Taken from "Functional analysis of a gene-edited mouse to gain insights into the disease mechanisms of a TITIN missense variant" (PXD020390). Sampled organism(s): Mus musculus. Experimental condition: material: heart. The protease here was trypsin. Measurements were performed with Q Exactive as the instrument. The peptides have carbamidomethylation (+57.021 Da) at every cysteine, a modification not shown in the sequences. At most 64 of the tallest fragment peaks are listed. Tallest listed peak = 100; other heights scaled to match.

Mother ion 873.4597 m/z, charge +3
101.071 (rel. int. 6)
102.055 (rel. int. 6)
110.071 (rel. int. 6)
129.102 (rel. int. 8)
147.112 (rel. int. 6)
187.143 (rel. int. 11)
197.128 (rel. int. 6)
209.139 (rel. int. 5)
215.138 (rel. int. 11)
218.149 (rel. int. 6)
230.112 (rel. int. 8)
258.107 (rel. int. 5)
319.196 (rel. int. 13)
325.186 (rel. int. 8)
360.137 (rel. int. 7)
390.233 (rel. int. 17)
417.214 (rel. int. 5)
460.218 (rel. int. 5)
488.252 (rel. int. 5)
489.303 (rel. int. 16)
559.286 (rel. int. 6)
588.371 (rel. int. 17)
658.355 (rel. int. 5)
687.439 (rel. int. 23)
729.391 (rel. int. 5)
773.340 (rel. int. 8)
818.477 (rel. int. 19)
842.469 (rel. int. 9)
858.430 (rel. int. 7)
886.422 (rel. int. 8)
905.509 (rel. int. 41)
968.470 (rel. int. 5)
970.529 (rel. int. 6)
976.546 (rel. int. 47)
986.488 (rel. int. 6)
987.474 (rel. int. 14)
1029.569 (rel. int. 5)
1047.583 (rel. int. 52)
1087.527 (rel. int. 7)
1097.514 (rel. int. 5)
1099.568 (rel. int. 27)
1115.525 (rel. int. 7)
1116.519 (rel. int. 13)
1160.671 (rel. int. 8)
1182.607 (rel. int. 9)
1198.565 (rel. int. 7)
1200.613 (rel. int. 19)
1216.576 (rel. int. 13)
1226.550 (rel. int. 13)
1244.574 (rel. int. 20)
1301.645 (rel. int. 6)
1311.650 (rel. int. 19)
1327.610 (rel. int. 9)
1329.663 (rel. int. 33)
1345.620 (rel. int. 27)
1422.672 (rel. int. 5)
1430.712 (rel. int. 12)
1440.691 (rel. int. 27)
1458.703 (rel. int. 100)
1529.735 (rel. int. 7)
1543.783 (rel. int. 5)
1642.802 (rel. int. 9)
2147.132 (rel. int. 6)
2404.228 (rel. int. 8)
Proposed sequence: ITQETIRQETEEIAASMVVVATAK - very high, 99%
Mods: none
Matched intensity: 73%
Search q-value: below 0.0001
Precursor neutral mass: 2617.357 Da
Order not fixed by the main ion series: I1-T2, Q3-E4, T5-R7
Assigned peaks:
147.11  y(1)
218.15  y(2)
319.20  y(3)
390.23  y(4)
489.30  y(5)
588.37  y(6)
687.44  y(7)
818.48  y(8)
905.51  y(9)
976.55  y(10)
1047.58  y(11)
1160.67  y(12)
2147.13  y(20)
2404.23  y(22)
215.14  b(2)
842.47  b(7)
970.53  b(8)
1099.57  b(9)
1200.61  b(10)
1329.66  b(11)
1458.70  b(12)
129.10  y(1)-H2O
1029.57  y(11)-H2O
197.13  b(2)-H2O
325.19  b(3)-H2O
1182.61  b(10)-H2O
1311.65  b(11)-H2O
1440.69  b(12)-H2O
187.14  a(2)
1430.71  a(12)
230.11  internal TQ
258.11  internal QE
360.14  internal ETE
417.21  internal SMVV
101.07  Q immonium
102.06  E immonium